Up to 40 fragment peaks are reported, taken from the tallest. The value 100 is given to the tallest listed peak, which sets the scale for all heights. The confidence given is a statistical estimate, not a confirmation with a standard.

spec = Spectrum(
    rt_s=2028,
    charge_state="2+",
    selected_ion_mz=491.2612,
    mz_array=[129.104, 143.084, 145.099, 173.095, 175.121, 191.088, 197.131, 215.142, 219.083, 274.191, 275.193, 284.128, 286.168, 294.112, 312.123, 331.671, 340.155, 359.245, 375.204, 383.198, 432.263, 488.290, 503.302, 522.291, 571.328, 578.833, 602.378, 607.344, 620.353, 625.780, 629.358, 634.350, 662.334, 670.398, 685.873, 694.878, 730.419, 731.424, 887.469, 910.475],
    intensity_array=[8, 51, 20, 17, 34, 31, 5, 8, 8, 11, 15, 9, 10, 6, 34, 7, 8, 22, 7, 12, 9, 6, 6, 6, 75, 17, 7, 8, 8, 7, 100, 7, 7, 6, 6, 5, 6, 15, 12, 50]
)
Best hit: AQ(-17.03)EVPDAIR
Estimated confidence: 0.70
Other contenders: something unlisted (0.30)
Fragment matches: 175.121 y1; 284.128 a3; 286.168 y5 2+; 294.112 b3-H2O; 312.123 b3; 340.155 int(Q(-17.03)EV); 359.245 y3; 383.198 int(VPDA); 571.328 y5; 670.398 y6; 910.475 y8

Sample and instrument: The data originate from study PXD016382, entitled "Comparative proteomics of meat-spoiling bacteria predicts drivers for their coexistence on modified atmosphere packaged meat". Protease for the digest: trypsin. The spectra come from Q Exactive HF-X, and fragmentation was by HCD.